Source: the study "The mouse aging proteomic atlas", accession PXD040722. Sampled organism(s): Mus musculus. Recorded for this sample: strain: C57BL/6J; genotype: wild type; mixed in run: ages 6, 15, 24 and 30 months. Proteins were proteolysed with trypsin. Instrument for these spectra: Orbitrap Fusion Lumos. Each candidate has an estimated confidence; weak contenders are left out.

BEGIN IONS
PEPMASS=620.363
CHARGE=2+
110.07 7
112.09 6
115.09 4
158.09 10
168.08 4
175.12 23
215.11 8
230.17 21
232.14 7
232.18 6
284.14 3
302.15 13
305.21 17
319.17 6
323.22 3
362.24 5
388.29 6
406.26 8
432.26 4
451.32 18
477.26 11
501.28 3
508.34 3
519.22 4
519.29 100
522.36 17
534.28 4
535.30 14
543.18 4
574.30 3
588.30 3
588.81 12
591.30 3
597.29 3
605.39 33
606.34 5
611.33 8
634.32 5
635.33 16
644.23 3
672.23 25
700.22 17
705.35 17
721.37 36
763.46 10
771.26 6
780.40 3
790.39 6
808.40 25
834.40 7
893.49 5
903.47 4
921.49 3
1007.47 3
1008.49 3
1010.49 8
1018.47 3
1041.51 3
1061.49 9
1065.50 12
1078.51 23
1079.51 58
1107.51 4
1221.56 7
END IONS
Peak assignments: 451.32 y1 +K[+304.2071], 508.34 y2 +G, 605.39 y3 +P, 763.46 y5 +GT, 362.24 b1 +[+304.2071]-G, 477.26 b2 +D, 534.28 b3 +G, 635.33 b4 +T, 305.21 intact tag
Peptide matches:
#1 [+304.2071]-GDGTPGK[+304.2071]	probable, 90%
Formula: C41[13C]14H92N10[15N]4O17; Calculated mass: 1238.7116 Da; Bonds covered: 6 of 6; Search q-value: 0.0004; Protein: Cysteine-rich motor neuron 1 protein (Crim1, Q9JLL0); Protein positions: 315-321; Precursor neutral mass: 1238.711 Da